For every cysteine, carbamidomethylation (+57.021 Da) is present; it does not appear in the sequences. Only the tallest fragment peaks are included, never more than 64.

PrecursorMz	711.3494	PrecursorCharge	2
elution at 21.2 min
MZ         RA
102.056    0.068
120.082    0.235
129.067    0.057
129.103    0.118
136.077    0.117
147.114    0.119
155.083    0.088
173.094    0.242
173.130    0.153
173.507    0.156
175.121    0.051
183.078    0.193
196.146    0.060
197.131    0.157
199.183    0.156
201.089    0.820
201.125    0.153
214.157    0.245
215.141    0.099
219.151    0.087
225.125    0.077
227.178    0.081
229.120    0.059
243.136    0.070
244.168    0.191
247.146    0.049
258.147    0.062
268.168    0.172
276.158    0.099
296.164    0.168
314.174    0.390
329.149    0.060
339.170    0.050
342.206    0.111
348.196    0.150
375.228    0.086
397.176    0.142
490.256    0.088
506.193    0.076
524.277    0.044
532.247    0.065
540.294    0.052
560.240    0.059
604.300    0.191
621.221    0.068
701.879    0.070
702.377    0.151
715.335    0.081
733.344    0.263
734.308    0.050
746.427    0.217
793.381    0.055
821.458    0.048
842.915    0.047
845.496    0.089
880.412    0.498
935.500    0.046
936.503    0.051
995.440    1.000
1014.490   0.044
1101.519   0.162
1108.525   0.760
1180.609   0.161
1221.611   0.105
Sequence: EAILDFENDVEK (very high)
PTMs: none; Chemical formula: C62H96N14O24; Calculated mass: 1420.6722 Da; Mass error: +8.5 ppm; Bond coverage: 10 of 11; Source protein: 3-hydroxyanthranilate 3,4-dioxygenase (BNA1, P47096); Stretches of unproven order: E1-A2
Peak annotations:
| m/z | ion |
|---|---|
| 102.056 | a1 |
| 120.082 | F immonium |
| 129.103 | y1-H2O |
| 147.114 | y1 |
| 173.094 | a2 |
| 183.078 | b2-H2O |
| 199.183 | int(IL-CO) |
| 201.089 | b2 |
| 201.125 | int(LD-CO) |
| 227.178 | int(IL) |
| 229.120 | int(LD) |
| 258.147 | y2-H2O |
| 276.158 | y2 |
| 296.164 | b3-H2O |
| 314.174 | b3 |
| 329.149 | int(NDV) |
| 342.206 | int(ILD) |
| 375.228 | y3 |
| 490.256 | y4 |
| 506.193 | int(DFEN) |
| 524.277 | b5-H2O |
| 604.300 | y5 |
| 715.335 | y6-H2O |
| 733.344 | y6 |
| 880.412 | y7 |
| 995.440 | y8 |
| 1108.525 | y9 |
| 1221.611 | y10 |

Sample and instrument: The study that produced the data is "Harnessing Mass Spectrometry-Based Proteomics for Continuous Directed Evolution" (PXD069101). The sample analysed here came from Saccharomyces cerevisiae. Proteins were subjected to digestion with trypsin. The fragmentation method was HCD.